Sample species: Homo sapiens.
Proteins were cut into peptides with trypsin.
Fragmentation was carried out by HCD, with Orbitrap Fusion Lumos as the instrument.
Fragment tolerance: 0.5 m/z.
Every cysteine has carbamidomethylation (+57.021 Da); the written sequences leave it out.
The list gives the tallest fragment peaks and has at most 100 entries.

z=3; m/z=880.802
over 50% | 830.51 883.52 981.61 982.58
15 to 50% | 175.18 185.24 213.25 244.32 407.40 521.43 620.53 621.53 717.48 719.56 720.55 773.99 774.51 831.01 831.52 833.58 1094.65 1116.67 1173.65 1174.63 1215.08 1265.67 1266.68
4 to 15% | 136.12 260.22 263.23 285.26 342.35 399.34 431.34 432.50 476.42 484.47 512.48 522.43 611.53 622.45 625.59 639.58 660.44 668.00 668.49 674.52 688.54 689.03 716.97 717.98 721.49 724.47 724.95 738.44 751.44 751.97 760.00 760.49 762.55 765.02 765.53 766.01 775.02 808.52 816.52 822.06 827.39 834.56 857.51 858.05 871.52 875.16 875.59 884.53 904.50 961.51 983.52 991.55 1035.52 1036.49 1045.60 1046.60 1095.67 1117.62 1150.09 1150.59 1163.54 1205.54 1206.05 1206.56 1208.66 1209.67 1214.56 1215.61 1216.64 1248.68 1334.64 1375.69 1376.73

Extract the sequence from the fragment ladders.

Precursor: m/z 880.802; charge: 3+; neutral mass: 2639.384 Da.

y ions, from the C-terminus, starting at water plus a proton (19.018):
y2 244.32: +225.30 = possibly K/Q + P (order not shown)
y3 407.40: +163.08 = Y
y4 521.43: +114.03 = N
y5 620.53: +99.10 = V
y6 719.56: +99.03 = V
y8 981.61: +262.05 = possibly D + F, or D + M(+15.99), or M + M, or V + Y (order not shown)
y9 1094.65: +113.04 = L/I
y10 1208.66: +114.01 = N
y11 1265.67: +57.01 = G
Going from the last y ion to the whole peptide (MH+): 1374.72 = a stretch that the mass alone does not identify

b ladder (N-terminus first), start = proton (1.007):
b2 213.25: +212.24 = possibly D + P, or L/I + V (order not shown)
b3 342.35: +129.10 = E
b4 399.34: +56.99 = G
b5 512.48: +113.14 = L/I
b6 625.59: +113.11 = L/I
b7 762.55: +136.96 = H
b8 833.58: +71.03 = A
b10 1045.60: +212.02 = possibly D + P, or L/I + V (order not shown)
b11 1116.67: +71.07 = A
b12 1173.65: +56.98 = G
b(n) 1375.69: +202.04 = possibly A + M, or D + S, or T + T (order not shown)

Sequence with mass gaps: [gap 212.24]EGLLHA[gap 212.02]AG[gap 202.04]GNL[gap 262.05]VVNY[gap 225.30]. L = Leu or Ile.

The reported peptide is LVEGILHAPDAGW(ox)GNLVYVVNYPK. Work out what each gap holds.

212.24: LV, 212.152 by calculation
212.02: PD, 212.080 by calculation
202.04: W(ox), 202.074 by calculation
262.05: VY, 262.132 by calculation
225.30: PK, 225.148 by calculation
Its calculated mass is 2639.375 Da, and the precursor gives 2639.384.

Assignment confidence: 90%
Explained peaks:
136.12	imm Y
185.24	a(2)
213.25	b(2)
244.32	y(2)
342.35	b(3)
399.34	b(4)
407.40	y(3)
512.48	b(5)
521.43	y(4)
522.43	y(4) isotope
620.53	y(5)
625.59	b(6)
688.54	b(13)(2+)
716.97	b(14)(2+)
719.56	y(6)
720.55	y(6) isotope
762.55	b(7)
765.02	b(15)-H2O(2+)
773.99	b(15)(2+)
830.51	b(16)(2+)
833.58	b(8)
834.56	b(8) isotope
875.16	precursor-H2O(3+)
904.50	y(16)(2+)
961.51	b(18)(2+)
981.61	y(8)
982.58	y(8) isotope
1045.60	b(10)
1046.60	b(10) isotope
1094.65	y(9)
1095.67	y(9) isotope
1116.67	b(11)
1150.09	y(21)(2+)
1173.65	b(12)
1174.63	b(12) isotope
1208.66	y(10)
1209.67	y(10) isotope
1215.08	y(22)(2+)
1248.68	y(11)-NH3
1265.67	y(11)
1266.68	y(11) isotope
1375.69	b(13)
1376.73	b(13) isotope